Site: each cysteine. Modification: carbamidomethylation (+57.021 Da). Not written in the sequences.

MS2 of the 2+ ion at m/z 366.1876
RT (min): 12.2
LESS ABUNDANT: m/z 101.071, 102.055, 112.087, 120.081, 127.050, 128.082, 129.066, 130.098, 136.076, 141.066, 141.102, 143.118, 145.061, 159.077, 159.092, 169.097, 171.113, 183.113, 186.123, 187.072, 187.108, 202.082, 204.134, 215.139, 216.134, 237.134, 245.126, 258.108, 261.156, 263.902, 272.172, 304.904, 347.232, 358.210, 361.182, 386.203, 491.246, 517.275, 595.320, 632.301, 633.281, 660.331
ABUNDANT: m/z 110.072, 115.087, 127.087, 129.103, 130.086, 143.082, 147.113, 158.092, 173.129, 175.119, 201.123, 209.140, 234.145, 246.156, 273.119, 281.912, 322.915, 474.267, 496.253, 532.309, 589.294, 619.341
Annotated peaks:
mz,ion
175.119,y1 +R
246.156,y2 +A
361.182,y3 +D
474.267,y4 +L
589.294,y5 +D
660.331,y6 +A
143.082,b2 +AA
258.108,b3 +D
158.092,y1-NH3
115.087,a2
112.087,R-NH3 immonium
Sequences that fit:
1) AADLDAR, 65%
2) AADIDAR, 35%
Observed mass: 730.361 Da

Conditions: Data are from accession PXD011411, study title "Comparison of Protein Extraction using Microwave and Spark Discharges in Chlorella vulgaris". Organism(s): Chlorella vulgaris. Conditions of this sample: material: whole cells; treatment: spark discharge; extract: pellet; time: directly processed. The peptides come from proteins digested with trypsin. Acquired on Q Exactive with HCD.